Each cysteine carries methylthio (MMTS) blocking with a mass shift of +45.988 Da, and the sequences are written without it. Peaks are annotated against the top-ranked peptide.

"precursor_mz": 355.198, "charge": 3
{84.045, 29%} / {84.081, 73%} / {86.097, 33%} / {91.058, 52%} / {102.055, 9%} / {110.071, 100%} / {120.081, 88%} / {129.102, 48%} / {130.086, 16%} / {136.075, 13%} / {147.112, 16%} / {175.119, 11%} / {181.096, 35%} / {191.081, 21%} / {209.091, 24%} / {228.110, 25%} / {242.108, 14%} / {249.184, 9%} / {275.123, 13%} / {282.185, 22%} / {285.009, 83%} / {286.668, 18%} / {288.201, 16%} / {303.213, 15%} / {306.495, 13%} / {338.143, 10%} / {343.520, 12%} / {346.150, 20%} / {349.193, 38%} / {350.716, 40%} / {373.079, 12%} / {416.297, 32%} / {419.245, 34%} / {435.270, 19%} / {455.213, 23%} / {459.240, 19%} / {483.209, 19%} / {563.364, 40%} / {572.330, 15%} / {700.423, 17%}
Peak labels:
  84.045 Imm-E-18
  84.081 Imm-K-17
  86.097 Imm-L/I
  102.055 a1
  110.071 Imm-H
  120.081 Imm-F
  129.102 y1-18
  130.086 y1-17
  147.112 y1
  209.091 b2-18
  242.108 b4-18^2+
  275.123 HH internal
  282.185 y4^2+
  303.213 y2
  346.150 b3-18
  349.193 p-18^3+
  350.716 y5^2+
  416.297 y3
  419.245 y6^2+
  459.240 b7^2+
  483.209 b4-18
  563.364 y4
  700.423 y5
Candidate: EPHHFLRK (prob. 0.99)
Modifications: none
Chemical formula: C49H74N16O11
Calculated monoisotopic mass: 1062.5723 Da
Intensity explained: 66%
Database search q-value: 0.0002
Protein: Tryptophan--tRNA ligase, cytoplasmic (WRS1, Q12109)
Residues: 74-81
Measured neutral mass: 1062.572 Da
Order taken from the database: E1-P2

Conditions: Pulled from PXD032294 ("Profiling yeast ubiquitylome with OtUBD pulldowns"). The sample was sourced from Saccharomyces cerevisiae. The study tests an affinity resin built from a high-affinity ubiquitin-binding domain (OtUBD) for enriching ubiquitylated proteins from budding yeast lysates. One experiment compares OtUBD resin with a control resin under native and denaturing lysis. A second compares OtUBD-enriched ubiquitylomes of wild-type yeast with E3 ligase deletion strains (bre1Δ, pib1Δ) by label-free quantitation. Sample conditions: material: whole cell lysate, affinity pulldown eluate; medium: YPD; time: mid-exponential phase. Peptides were generated by digestion with trypsin. Instrument = Q Exactive.